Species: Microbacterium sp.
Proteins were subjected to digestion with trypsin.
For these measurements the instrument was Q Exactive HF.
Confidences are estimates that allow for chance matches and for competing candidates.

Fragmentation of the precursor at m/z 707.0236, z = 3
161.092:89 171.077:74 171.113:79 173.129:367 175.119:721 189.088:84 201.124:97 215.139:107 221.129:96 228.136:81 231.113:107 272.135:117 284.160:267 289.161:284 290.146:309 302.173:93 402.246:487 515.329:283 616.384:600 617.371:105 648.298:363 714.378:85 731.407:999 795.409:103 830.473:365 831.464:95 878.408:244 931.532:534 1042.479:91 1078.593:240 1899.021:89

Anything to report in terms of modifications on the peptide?
Nope.

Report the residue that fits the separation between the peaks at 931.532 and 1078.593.
They sit 147.061 apart, and that matches phenylalanine (F) (residue mass 147.068).

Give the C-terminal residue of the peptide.
Arginine [R].

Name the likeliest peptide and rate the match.
MDKLGADFYFTVDTIINR
Chance of being right: 0.99

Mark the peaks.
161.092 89 n/a
171.077 74 n/a
171.113 79 LG internal
173.129 367 TV-CO internal
175.119 721 y1
189.088 84 n/a
201.124 97 TV internal
215.139 107 TI internal
221.129 96 n/a
228.136 81 IN internal
231.113 107 n/a
272.135 117 y2-NH3
284.160 267 n/a
289.161 284 y2
290.146 309 n/a
302.173 93 n/a
402.246 487 y3
515.329 283 y4
616.384 600 y5
617.371 105 n/a
648.298 363 n/a
714.378 85 y6-NH3
731.407 999 y6
795.409 103 n/a
830.473 365 y7
831.464 95 n/a
878.408 244 b8
931.532 534 y8
1042.479 91 n/a
1078.593 240 y9
1899.021 89 n/a

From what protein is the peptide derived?
Elongation factor G (fusA, A0A4Y4B0X9, Microbacterium maritypicum), residues 139 to 156.

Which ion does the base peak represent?
m/z 731.407 represents y6, namely the last 6 residues (DTIINR), charge 1+.